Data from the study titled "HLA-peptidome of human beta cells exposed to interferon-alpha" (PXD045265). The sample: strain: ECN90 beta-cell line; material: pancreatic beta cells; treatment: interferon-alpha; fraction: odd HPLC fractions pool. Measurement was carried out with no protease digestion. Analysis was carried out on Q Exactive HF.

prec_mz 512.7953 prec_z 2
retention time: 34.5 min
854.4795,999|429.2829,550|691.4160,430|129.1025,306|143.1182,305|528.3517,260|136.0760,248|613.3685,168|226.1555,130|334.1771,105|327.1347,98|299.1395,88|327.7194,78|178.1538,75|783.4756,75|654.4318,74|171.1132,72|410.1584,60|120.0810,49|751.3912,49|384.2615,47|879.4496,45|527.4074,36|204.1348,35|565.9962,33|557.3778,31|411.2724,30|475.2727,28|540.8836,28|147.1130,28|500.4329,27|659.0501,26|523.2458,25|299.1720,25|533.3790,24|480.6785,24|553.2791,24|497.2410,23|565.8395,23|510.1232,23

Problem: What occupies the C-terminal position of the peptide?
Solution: K, that is, lysine.

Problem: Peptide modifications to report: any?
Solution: None to report.

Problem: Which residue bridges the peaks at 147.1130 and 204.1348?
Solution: Gap 57.0218: glycine (G), residue mass 57.0215.

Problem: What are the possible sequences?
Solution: {"GIYYVPKGK": "99%"}

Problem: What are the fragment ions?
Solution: 129.1025 -> y1-18, 136.0760 -> immonium Y, 143.1182 -> a2, 147.1130 -> y1, 171.1132 -> b2, 204.1348 -> y2, 226.1555 -> internal PK, 299.1395 -> internal YY-28, 327.1347 -> internal YY, 334.1771 -> b3, 411.2724 -> y4-18, 429.2829 -> y4, 497.2410 -> b4, 528.3517 -> y5, 691.4160 -> y6, 854.4795 -> y7